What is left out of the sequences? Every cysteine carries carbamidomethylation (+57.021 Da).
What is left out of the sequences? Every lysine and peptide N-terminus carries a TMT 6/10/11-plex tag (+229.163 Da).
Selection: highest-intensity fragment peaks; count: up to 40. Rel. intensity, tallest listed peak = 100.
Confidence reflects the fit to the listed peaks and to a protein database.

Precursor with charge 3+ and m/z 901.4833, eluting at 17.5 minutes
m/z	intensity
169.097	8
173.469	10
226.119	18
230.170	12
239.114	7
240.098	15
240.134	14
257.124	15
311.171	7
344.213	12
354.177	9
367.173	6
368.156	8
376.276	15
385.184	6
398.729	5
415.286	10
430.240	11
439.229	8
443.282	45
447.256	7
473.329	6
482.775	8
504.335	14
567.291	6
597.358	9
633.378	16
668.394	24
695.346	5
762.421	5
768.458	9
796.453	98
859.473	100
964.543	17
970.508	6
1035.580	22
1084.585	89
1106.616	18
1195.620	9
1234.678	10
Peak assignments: y(1)+ +K (376.28), y(2)+ +Q (504.34), y(3)+ +E (633.38), y(4)+ +E (762.42), y(5)+ +P (859.47), y(5)++ (430.24), y(7)+ +PQ (1084.59), b(1)+ +N (344.21), b(2)+ +V (443.28), b(4)+ +PG (597.36), b(5)+ +A (668.39), b(6)+ +Q (796.45), b(8)+ +PA (964.54), b(9)+ +A (1035.58), b(10)+ +A (1106.62), b(11)+ +Q (1234.68), y(6)-NH3+ (970.51), y(8)-NH3+ (1195.62), a(2)+ (415.29), a(6)+ (768.46), int(PA) (169.10), int(QP) (226.12), int(PAA) (240.13), int(QQ) (257.12), int(PAAA) (311.17), int(QQP) (354.18), int(QQQ) (385.18), int(PAAAQ) (439.23), int(PAAAQQ) (567.29), tag ion (230.17)
Best match: NVPGAQPAAAQQQQPQPEEQK 99%
Modifications: only the fixed ones
Molecular formula: C110[13C]8H190N32[15N]2O38
Monoisotopic mass: 2701.4189 Da
Mass error: +3.4 ppm
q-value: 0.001
From protein: Dolichyl-phosphate-mannose--protein mannosyltransferase (CTHT_0008630, G0S039)
Organism: Chaetomium thermophilum
Neutral mass: 2701.428 Da
Stretches of unproven order: P3-G4, P7-A8, P15-Q16

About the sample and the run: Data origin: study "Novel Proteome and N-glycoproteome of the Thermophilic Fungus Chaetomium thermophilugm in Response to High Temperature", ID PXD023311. The sample was prepared from Thermochaetoides thermophila. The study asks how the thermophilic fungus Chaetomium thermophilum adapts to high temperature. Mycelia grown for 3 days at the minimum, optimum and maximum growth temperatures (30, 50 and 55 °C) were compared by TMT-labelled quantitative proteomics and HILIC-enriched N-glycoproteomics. The proteins had been digested by trypsin. Instrument and fragmentation method: Q Exactive Plus, HCD.